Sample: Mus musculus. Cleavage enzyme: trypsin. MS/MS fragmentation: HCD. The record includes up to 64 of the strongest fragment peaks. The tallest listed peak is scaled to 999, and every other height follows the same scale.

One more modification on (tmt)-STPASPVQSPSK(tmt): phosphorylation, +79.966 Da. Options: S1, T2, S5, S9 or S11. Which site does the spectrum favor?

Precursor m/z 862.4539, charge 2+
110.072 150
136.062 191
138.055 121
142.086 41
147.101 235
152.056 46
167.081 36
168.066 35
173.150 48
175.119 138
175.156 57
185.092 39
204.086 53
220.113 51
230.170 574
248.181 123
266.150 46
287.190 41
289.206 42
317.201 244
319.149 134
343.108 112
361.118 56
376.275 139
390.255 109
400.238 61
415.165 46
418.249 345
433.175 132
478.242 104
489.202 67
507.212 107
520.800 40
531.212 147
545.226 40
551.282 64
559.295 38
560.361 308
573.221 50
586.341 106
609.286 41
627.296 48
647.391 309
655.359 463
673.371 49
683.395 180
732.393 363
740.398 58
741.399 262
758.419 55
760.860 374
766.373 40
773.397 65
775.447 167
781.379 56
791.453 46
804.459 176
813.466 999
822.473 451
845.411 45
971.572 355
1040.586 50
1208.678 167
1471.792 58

The site is S5, and the peptide is written (tmt)-STPAS(ph)PVQSPSK(tmt). Fits S5, not T2: b2 at 418.249 and b4 at 586.341. ion(s): b1 at 317.201, b2 at 418.249 and b4 at 586.341 | fits: S5 | does not fit: S1. The evidence from y4 at 647.391, y5 at 775.447 and y7 at 971.572 fits S5 and not S9.

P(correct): 0.99
Identified fragments: {"y1": 376.28, "y3": 560.36, "y4": 647.39, "y5": 775.45, "y7": 971.57, "b1": 317.20, "b2": 418.25, "b4": 586.34, "y5-NH3": 758.42, "y8-H3PO4": 1040.59, "y8-H3PO4++": 520.80, "y10-H3PO4": 1208.68, "b2-H2O": 400.24, "b5-H3PO4": 655.36, "a1": 289.21, "a2": 390.26, "precursor-H3PO4++": 813.47, "internal SP-H2O": 167.08, "internal SP": 185.09, "tag ion": 230.17}